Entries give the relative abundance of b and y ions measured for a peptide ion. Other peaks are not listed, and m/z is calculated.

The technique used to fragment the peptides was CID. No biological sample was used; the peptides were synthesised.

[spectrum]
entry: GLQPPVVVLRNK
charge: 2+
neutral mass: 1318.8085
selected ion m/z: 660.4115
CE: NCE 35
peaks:
511.329/1000 [y(9)^2+] 1021.652/423 [y(9)] 924.599/74 [y(8)] 728.478/47 [y(6)] 629.409/43 [y(5)] 575.359/39 [y(10)^2+] 462.803/29 [y(8)^2+] 530.337/28 [b(10)^2+] 530.341/28 [y(4)] 299.171/26 [b(3)]
417.257/20 [y(3)] 691.414/20 [b(7)] 592.345/16 [b(6)] 790.482/14 [b(8)] 903.566/14 [b(9)] 631.901/11 [y(11)^2+] 396.224/11 [b(4)] 827.546/10 [y(7)] 1059.667/9 [b(10)] 587.359/8 [b(11)^2+]
1173.710/7 [b(11)] 261.156/5 [y(2)] 493.277/5 [b(5)] 1149.710/4 [y(10)] 414.277/2 [y(7)^2+] 364.742/2 [y(6)^2+]

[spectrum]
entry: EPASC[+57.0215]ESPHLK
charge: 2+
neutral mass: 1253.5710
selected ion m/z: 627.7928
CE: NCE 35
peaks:
563.271/1000 [y(10)^2+] 514.745/767 [y(9)^2+] 494.309/763 [y(4)] 581.341/729 [y(5)] 710.383/540 [y(6)] 870.414/445 [y(7)] 479.227/435 [y(8)^2+] 554.740/376 [b(10)^2+] 435.711/193 [y(7)^2+] 545.202/189 [b(5)]
1108.473/189 [b(10)] 1028.483/188 [y(9)] 260.197/185 [y(2)] 498.198/177 [b(9)^2+] 957.446/172 [y(8)] 995.389/131 [b(9)] 1125.536/117 [y(10)] 761.277/115 [b(7)] 397.256/97 [y(3)] 385.172/61 [b(4)]
674.245/59 [b(6)] 298.140/49 [b(3)] 858.330/43 [b(8)] 227.103/32 [b(2)]

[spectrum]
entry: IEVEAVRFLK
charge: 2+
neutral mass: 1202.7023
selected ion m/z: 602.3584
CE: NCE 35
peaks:
481.295/1000 [y(8)^2+] 961.583/518 [y(8)] 862.515/503 [y(7)] 1057.604/405 [b(9)] 733.472/356 [y(6)] 243.134/319 [b(2)] 545.816/310 [y(9)^2+] 944.520/206 [b(8)] 563.366/190 [y(4)] 662.435/186 [y(5)]
797.452/125 [b(7)] 342.202/84 [b(3)] 407.265/79 [y(3)] 472.764/59 [b(8)^2+] 399.229/55 [b(7)^2+] 1090.625/48 [y(9)] 542.282/45 [b(5)] 471.245/43 [b(4)] 431.761/42 [y(7)^2+] 367.240/33 [y(6)^2+]
260.197/23 [y(2)] 641.350/16 [b(6)] 529.306/9 [b(9)^2+]

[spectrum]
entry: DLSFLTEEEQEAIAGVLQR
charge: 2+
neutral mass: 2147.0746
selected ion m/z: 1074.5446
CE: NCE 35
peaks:
643.389/1000 [y(6)] 572.352/595 [y(5)] 1505.701/486 [b(13)] 416.262/389 [y(3)] 1017.031/387 [y(18)^2+] 756.473/377 [y(7)] 1576.738/307 [b(14)] 827.510/269 [y(8)] 1392.617/263 [b(12)] 1732.828/235 [b(16)]
1342.696/220 [y(12)] 1572.786/186 [y(14)] 1321.579/184 [b(11)] 956.552/182 [y(9)] 1213.654/159 [y(11)] 960.489/126 [y(17)^2+] 916.973/122 [y(16)^2+] 1084.611/120 [y(10)] 1471.739/111 [y(13)] 935.436/101 [b(8)]
515.330/95 [y(4)] 1633.759/94 [b(15)] 1192.537/85 [b(10)] 1845.912/69 [b(17)] 806.393/62 [b(7)] 1973.970/59 [b(18)] 677.350/57 [b(6)] 607.330/53 [y(11)^2+] 1685.870/50 [y(15)] 843.439/42 [y(15)^2+]
463.219/41 [b(4)] 576.303/40 [b(5)] 736.373/9 [y(13)^2+] 316.150/5 [b(3)] 303.178/4 [y(2)] 1832.939/3 [y(16)]

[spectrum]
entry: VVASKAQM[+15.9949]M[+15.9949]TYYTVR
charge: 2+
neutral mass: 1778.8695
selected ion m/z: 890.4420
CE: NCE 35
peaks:
1295.576/1000 [y(10)] 791.374/931 [y(13)^2+] 755.855/594 [y(12)^2+] 538.298/557 [y(4)] 1224.539/532 [y(9)] 712.339/415 [y(11)^2+] 1096.480/413 [y(8)] 556.345/333 [b(6)] 684.404/289 [b(7)] 802.409/285 [y(6)]
949.445/254 [y(7)] 701.362/243 [y(5)] 840.908/239 [y(14)^2+] 375.235/219 [y(3)] 485.308/175 [b(5)] 1605.765/175 [b(14)] 1405.649/166 [b(12)] 1242.586/144 [b(11)] 357.213/114 [b(4)] 1423.671/103 [y(11)]
831.439/91 [b(8)] 1079.522/72 [b(10)] 978.475/58 [b(9)] 1510.703/55 [y(12)] 803.386/46 [b(14)^2+] 274.187/35 [y(2)] 1506.697/34 [b(13)] 612.773/32 [y(9)^2+] 540.265/30 [b(10)^2+] 703.328/30 [b(12)^2+]
1581.740/28 [y(13)] 753.852/22 [b(13)^2+] 548.744/19 [y(8)^2+] 475.226/10 [y(7)^2+] 270.181/9 [b(3)] 489.741/2 [b(9)^2+]

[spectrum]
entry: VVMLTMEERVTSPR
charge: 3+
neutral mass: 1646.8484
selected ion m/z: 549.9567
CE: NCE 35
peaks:
725.363/1000 [y(12)^2+] 659.843/164 [y(11)^2+] 603.301/152 [y(10)^2+] 199.144/74 [b(2)] 544.316/61 [b(5)] 460.251/53 [y(4)] 443.269/36 [b(4)] 774.897/32 [y(13)^2+] 487.257/32 [y(8)^2+] 645.333/31 [b(11)^2+]
330.185/28 [b(3)] 422.735/27 [y(7)^2+] 594.809/20 [b(10)^2+] 358.214/16 [y(6)^2+] 559.320/16 [y(5)] 715.421/15 [y(6)] 675.357/13 [b(6)] 688.849/13 [b(12)^2+] 545.275/12 [b(9)^2+] 359.204/10 [y(3)]
737.376/6 [b(13)^2+] 804.399/6 [b(7)] 175.119/6 [y(1)] 272.172/5 [y(2)] 280.164/3 [y(5)^2+] 933.442/2 [b(8)] 844.464/2 [y(7)] 1089.543/1 [b(9)] 1104.547/1 [y(9)] 180.106/1 [y(3)^2+]
1188.612/1 [b(10)]

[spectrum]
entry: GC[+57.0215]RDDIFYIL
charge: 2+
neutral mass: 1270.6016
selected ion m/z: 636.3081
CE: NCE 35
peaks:
570.761/1000 [b(9)^2+] 514.219/395 [b(8)^2+] 1027.430/336 [b(8)] 864.367/120 [b(7)] 245.186/87 [y(2)] 717.298/81 [b(6)] 555.318/47 [y(4)] 489.187/31 [b(4)] 408.249/31 [y(3)] 1140.514/23 [b(9)]
604.214/18 [b(5)] 607.797/14 [y(9)^2+] 374.160/7 [b(3)] 432.687/5 [b(7)^2+] 668.402/3 [y(5)] 1054.557/2 [y(8)] 783.429/1 [y(6)] 898.456/1 [y(7)] 218.059/1 [b(2)] 359.153/1 [b(6)^2+]
1214.587/1 [y(9)]

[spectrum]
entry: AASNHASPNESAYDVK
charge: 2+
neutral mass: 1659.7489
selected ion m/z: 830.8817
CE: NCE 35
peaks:
1109.511/1000 [y(10)] 1022.479/684 [y(9)] 1180.548/650 [y(11)] 1415.582/625 [b(14)] 552.253/387 [b(6)] 639.284/378 [b(7)] 481.215/194 [b(5)] 1514.651/190 [b(15)] 979.423/177 [b(10)] 659.307/169 [y(12)^2+]
524.271/167 [y(4)] 759.845/167 [y(14)^2+] 708.295/145 [b(14)^2+] 1300.555/137 [b(13)] 682.341/122 [y(6)] 1137.492/107 [b(12)] 716.329/100 [y(13)^2+] 1317.607/91 [y(12)] 795.363/88 [y(15)^2+] 246.181/72 [y(2)]
361.208/55 [y(3)] 650.781/54 [b(13)^2+] 1066.455/48 [b(11)] 757.829/47 [b(15)^2+] 850.380/44 [b(9)] 595.309/42 [y(5)] 569.250/35 [b(12)^2+] 925.426/33 [y(8)] 811.383/32 [y(7)] 463.217/22 [y(8)^2+]
490.215/18 [b(10)^2+] 344.156/17 [b(4)] 736.337/17 [b(8)] 425.694/14 [b(9)^2+] 1431.650/13 [y(13)] 533.731/10 [b(11)^2+] 1518.682/4 [y(14)]

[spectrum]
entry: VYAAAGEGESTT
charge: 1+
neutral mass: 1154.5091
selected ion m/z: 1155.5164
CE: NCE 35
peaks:
848.378/1000 [b(9)] 1036.458/539 [b(11)] 662.314/457 [b(7)] 935.411/444 [b(10)] 680.273/380 [y(7)] 751.310/302 [y(8)] 893.385/298 [y(10)] 822.348/283 [y(9)] 719.336/121 [b(8)] 623.252/84 [y(6)]
476.250/44 [b(5)] 533.272/25 [b(6)] 405.213/19 [b(4)] 1056.448/12 [y(11)] 437.188/9 [y(4)] 494.209/3 [y(5)] 334.176/2 [b(3)]

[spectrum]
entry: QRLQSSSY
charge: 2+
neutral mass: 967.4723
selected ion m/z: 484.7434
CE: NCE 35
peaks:
787.406/1000 [b(7)] 526.310/960 [b(4)] 269.113/904 [y(2)] 700.374/875 [b(6)] 182.081/618 [y(1)] 443.177/518 [y(4)] 613.342/398 [b(5)] 684.320/362 [y(6)] 394.206/306 [b(7)^2+] 356.145/190 [y(3)]
285.167/186 [b(2)] 398.251/184 [b(3)] 571.236/86 [y(5)] 420.714/59 [y(7)^2+] 350.690/46 [b(6)^2+] 840.421/41 [y(7)] 307.174/25 [b(5)^2+] 263.658/6 [b(4)^2+]

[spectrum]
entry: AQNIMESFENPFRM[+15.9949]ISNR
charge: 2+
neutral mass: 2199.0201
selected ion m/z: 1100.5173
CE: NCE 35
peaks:
757.364/1000 [y(12)^2+] 1050.456/818 [b(9)] 1150.579/615 [y(9)] 1036.536/508 [y(8)] 1564.721/312 [b(13)] 956.440/199 [b(16)^2+] 687.313/197 [b(6)] 1000.969/173 [y(16)^2+] 376.194/153 [y(3)] 575.793/145 [y(9)^2+]
1164.499/127 [b(10)] 489.278/114 [y(4)] 1824.841/108 [b(15)] 921.413/108 [b(8)] 558.270/107 [b(5)] 887.406/94 [y(14)^2+] 1013.461/85 [b(17)^2+] 427.230/78 [b(4)] 636.313/67 [y(5)] 774.345/67 [b(7)]
856.382/62 [b(14)^2+] 792.414/59 [y(6)] 640.314/39 [y(10)^2+] 1911.873/38 [b(16)] 939.483/34 [y(7)] 1408.620/32 [b(12)] 1426.690/26 [y(11)] 1513.722/26 [y(12)] 314.146/25 [b(3)] 1711.757/13 [b(14)]
1261.552/12 [b(11)] 1279.621/12 [y(10)] 1773.805/11 [y(14)] 1886.889/7 [y(15)]